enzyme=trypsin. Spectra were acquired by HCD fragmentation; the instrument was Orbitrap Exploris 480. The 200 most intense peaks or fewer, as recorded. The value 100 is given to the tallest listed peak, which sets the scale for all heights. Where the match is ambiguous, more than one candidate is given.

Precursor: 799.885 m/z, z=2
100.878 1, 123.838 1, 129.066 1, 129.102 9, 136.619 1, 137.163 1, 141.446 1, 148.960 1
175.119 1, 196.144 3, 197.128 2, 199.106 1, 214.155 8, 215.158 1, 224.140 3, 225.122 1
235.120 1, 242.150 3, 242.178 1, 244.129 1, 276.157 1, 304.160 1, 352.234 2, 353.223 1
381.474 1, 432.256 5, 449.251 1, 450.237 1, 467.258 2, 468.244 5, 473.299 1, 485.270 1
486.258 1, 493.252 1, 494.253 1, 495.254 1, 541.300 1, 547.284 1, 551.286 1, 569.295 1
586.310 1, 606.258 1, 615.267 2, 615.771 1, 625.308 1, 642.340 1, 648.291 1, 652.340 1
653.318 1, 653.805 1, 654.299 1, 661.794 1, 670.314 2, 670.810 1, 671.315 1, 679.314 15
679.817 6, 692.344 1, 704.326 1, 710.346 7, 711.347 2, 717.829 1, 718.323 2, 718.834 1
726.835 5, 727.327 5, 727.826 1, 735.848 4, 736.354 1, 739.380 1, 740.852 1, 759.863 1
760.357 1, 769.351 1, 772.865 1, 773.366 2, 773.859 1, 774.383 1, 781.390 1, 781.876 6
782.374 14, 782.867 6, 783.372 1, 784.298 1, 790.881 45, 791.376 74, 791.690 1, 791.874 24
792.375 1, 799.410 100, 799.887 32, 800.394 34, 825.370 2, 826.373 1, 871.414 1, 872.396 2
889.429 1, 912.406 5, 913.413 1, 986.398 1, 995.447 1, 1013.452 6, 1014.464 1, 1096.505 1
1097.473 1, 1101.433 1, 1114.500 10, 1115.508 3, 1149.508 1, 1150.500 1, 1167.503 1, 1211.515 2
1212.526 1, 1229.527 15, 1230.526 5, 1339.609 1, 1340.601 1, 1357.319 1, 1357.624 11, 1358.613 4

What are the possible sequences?
QIKDTTSDYDREK - 99%

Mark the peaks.
- y1-H2O, 129.102
- a2, 214.155
- a2+i, 215.158
- b2-H2O, 224.140
- b2-NH3, 225.122
- b2, 242.150
- internal KD, 244.129
- y2, 276.157
- b3-H2O, 352.234
- y3, 432.256
- b4-H2O, 467.258
- b4-NH3, 468.244
- b4, 485.270
- y4, 547.284
- b5-NH3, 569.295
- y10-H2O^2, 606.258
- y10^2, 615.267
- y10^2+i, 615.771
- b11-NH3^2, 653.805
- y11-H2O^2, 670.314
- y11-H2O^2+i, 670.810
- y11-H2O^2+2i, 671.315
- y11^2, 679.314
- y11^2+i, 679.817
- y5, 710.346
- y5+i, 711.347
- b12-H2O^2, 717.829
- b12-NH3^2, 718.323
- b12^2, 726.835
- precursor-H2O^2, 790.881
- precursor-NH3^2, 791.376
- precursor-NH3^2+i, 791.874
- precursor-NH3^2+2i, 792.375
- precursor^2, 799.887
- precursor^2+i, 800.394
- y6, 825.370
- y6+i, 826.373
- b8-H2O, 871.414
- b8-NH3, 872.396
- b8, 889.429
- y7, 912.406
- y7+i, 913.413
- y8-H2O, 995.447
- y8, 1013.452
- y8+i, 1014.464
- y9-NH3, 1097.473
- y9, 1114.500
- y9+i, 1115.508
- b10-H2O, 1149.508
- y10-H2O, 1211.515
- y10-H2O+i, 1212.526
- y10, 1229.527
- y10+i, 1230.526
- y11-H2O, 1339.609
- y11-H2O+i, 1340.601
- y11, 1357.624